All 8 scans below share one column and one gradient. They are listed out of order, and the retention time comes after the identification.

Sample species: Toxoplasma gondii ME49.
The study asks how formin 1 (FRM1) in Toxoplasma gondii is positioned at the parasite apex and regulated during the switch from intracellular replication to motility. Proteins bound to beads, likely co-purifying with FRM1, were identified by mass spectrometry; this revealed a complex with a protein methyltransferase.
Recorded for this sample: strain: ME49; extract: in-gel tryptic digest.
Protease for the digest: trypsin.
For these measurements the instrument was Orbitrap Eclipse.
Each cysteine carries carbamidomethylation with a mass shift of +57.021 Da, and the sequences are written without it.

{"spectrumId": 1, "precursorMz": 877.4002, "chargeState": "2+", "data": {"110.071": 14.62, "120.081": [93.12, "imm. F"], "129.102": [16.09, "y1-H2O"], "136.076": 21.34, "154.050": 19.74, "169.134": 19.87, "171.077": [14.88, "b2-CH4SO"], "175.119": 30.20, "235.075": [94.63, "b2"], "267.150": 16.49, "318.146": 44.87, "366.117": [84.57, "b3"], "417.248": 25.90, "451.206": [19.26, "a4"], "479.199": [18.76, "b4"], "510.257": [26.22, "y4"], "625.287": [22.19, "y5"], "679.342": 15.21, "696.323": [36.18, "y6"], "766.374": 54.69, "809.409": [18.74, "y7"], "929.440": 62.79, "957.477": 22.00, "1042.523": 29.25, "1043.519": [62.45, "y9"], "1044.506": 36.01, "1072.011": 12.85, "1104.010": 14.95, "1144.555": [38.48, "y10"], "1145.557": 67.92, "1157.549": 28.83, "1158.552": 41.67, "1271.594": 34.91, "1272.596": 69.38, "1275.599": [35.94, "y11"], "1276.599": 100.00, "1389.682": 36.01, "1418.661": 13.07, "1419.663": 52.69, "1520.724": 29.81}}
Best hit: SM[+15.9949]MIMTSFIADTFDK
Certainty: probable, 95%
Elution time: 103.1 minutes

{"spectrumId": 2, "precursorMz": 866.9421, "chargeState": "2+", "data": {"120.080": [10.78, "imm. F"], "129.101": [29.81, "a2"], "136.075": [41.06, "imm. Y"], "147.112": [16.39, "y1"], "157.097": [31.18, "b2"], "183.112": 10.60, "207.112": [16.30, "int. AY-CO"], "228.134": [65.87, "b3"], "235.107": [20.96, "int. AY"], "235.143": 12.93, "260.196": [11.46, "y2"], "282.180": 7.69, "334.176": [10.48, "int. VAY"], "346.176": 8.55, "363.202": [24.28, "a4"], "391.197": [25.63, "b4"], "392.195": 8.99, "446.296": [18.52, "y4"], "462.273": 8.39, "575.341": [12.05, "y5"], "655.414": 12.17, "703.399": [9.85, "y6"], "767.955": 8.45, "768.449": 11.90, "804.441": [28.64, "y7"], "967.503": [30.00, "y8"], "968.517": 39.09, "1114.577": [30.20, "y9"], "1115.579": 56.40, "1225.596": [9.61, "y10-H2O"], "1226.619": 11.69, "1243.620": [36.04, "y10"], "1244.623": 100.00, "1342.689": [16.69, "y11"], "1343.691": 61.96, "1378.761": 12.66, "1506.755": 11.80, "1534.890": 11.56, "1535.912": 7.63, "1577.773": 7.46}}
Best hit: GVAYVEFYTQESVIK
Certainty: secure, 99%
Elution time: 82.0 minutes

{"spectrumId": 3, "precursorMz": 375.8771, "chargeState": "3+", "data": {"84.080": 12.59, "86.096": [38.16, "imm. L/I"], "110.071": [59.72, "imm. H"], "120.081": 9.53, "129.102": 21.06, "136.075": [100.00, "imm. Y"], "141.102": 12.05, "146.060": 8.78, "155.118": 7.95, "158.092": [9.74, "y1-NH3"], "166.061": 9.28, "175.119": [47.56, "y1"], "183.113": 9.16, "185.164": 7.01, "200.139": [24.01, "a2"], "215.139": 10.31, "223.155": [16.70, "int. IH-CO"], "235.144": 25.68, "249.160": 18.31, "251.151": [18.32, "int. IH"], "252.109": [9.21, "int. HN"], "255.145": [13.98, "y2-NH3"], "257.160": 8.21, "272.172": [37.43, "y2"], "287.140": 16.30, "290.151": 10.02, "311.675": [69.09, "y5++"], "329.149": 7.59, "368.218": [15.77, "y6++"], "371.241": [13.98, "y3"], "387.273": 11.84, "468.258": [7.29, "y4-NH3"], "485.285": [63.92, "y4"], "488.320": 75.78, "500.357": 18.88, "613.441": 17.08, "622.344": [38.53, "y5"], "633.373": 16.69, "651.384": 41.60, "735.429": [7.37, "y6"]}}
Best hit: NLYIHNVPR
Certainty: secure, 99%
Elution time: 28.6 minutes

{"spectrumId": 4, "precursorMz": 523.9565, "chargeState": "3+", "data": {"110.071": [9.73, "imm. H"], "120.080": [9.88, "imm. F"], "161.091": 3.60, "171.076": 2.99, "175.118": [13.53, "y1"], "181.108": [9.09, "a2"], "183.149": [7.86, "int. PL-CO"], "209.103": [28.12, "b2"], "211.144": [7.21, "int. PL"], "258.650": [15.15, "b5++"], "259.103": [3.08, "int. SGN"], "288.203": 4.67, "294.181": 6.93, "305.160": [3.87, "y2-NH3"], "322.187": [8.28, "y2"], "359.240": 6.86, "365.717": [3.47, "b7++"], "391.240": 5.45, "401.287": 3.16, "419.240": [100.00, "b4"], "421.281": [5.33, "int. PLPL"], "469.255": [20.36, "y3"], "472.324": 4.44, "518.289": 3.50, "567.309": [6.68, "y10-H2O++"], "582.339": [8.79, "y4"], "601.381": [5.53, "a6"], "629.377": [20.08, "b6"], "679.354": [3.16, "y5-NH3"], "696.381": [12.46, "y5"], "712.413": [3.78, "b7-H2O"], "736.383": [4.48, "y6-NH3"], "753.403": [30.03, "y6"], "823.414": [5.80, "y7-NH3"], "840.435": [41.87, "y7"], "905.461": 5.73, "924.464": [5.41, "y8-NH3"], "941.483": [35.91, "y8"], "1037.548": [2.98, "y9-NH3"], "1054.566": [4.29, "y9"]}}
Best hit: HAPLPLTSGNLFFR
Certainty: secure, 99%
Elution time: 81.2 minutes

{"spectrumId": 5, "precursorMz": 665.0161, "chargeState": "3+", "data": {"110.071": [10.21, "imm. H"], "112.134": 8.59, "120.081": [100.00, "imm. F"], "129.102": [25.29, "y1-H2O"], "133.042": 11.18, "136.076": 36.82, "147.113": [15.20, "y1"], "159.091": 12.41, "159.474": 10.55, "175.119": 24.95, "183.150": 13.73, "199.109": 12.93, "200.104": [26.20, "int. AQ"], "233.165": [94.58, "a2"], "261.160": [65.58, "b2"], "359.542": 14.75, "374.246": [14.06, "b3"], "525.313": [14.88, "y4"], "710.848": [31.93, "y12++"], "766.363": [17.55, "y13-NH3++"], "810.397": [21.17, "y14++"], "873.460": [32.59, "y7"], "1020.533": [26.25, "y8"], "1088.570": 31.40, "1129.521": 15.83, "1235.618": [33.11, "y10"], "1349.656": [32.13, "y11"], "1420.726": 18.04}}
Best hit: LFLAQANSQFSNFHQLK
Certainty: secure, 99%
Elution time: 74.6 minutes

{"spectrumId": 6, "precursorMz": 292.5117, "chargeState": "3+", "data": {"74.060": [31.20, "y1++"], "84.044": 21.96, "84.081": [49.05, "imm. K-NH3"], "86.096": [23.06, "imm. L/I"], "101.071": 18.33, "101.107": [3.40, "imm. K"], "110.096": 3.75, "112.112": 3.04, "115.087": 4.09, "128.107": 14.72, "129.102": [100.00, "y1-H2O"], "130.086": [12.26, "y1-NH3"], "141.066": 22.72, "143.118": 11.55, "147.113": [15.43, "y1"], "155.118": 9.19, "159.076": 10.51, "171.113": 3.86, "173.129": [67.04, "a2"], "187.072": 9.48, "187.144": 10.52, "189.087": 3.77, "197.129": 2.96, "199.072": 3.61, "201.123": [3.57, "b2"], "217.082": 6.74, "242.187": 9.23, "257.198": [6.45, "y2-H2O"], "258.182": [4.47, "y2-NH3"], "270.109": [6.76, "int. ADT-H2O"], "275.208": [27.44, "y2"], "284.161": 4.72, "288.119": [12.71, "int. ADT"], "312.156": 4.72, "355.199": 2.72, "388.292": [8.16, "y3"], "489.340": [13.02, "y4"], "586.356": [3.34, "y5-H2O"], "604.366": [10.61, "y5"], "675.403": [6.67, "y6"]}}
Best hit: TVADTLKK
Certainty: secure, 99%
Elution time: 13.4 minutes

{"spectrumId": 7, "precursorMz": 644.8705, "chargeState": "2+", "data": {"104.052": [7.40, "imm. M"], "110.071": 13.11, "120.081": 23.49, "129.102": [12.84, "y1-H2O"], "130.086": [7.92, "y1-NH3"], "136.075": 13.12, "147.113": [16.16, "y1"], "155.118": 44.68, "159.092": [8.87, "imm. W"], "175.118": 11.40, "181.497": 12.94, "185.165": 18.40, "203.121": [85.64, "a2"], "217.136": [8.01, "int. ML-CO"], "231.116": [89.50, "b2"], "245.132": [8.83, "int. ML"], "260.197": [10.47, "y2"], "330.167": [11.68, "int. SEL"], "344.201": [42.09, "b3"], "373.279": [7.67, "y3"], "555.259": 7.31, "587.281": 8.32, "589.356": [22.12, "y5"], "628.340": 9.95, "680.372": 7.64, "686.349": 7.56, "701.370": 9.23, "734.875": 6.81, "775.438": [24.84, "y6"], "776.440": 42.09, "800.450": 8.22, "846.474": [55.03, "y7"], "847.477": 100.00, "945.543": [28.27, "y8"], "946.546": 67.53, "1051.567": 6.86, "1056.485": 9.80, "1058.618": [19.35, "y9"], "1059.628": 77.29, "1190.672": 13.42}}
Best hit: VMLVAWSELIK
Certainty: secure, 99%
Elution time: 99.4 minutes

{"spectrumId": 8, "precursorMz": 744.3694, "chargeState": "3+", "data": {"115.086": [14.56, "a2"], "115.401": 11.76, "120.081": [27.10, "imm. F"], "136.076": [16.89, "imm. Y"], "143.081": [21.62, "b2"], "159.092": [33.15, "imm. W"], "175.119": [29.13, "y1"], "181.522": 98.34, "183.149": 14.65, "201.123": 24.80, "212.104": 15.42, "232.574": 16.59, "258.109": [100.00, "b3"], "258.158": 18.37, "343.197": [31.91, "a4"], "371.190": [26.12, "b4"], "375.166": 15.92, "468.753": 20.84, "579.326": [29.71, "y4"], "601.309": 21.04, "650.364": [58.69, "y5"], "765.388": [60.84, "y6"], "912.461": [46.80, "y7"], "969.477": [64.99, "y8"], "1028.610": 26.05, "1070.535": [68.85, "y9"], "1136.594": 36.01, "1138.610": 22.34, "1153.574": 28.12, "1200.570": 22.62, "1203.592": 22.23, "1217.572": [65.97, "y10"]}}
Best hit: AADIVSASWIM[+15.9949]TGFDAYQLR
Certainty: probable, 90%
Elution time: 104.9 minutes